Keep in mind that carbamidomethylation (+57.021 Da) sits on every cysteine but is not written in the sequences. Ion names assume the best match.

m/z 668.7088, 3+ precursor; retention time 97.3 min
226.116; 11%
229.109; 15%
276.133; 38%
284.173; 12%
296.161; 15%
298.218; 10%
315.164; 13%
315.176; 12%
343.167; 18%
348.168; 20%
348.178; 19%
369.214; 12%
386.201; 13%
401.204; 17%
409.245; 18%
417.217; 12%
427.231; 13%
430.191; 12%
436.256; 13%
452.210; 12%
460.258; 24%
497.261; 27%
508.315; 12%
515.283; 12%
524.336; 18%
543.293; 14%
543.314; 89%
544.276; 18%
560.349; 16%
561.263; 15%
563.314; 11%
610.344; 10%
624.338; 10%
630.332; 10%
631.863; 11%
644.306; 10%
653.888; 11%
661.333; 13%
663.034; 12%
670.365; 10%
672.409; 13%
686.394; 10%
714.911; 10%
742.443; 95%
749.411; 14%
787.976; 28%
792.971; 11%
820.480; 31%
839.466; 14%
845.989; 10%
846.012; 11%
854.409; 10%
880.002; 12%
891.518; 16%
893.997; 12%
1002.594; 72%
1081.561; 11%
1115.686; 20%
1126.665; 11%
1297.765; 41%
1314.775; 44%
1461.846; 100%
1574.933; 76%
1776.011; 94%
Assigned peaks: 276.133 int FQ, 315.164 int LSN, 430.191 b4, 436.256 y8-H2O^2, 460.258 int IFQA, 543.314 y5, 663.034 precursor-NH3^3, 742.443 y7, 787.976 y14^2, 880.002 y16-NH3^2, 1002.594 y9, 1115.686 y10, 1297.765 y12-NH3, 1314.775 y12, 1461.846 y13, 1574.933 y14, 1776.011 y16
Proposed peptide: DLSNIFQAILFAKPDAIK (0.90)
Molecular formula: C94H150N22O26; Calculated mass: 2003.1092 Da; Mass error: -2.3 ppm; Intensity explained: 55%; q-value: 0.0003

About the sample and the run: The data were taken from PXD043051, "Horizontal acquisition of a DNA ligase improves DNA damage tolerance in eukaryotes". The origin of the sample is Adineta vaga. Conditions of this sample: material: whole animal soluble protein extract. Protease for the digest: trypsin. Instrument = timsTOF Pro.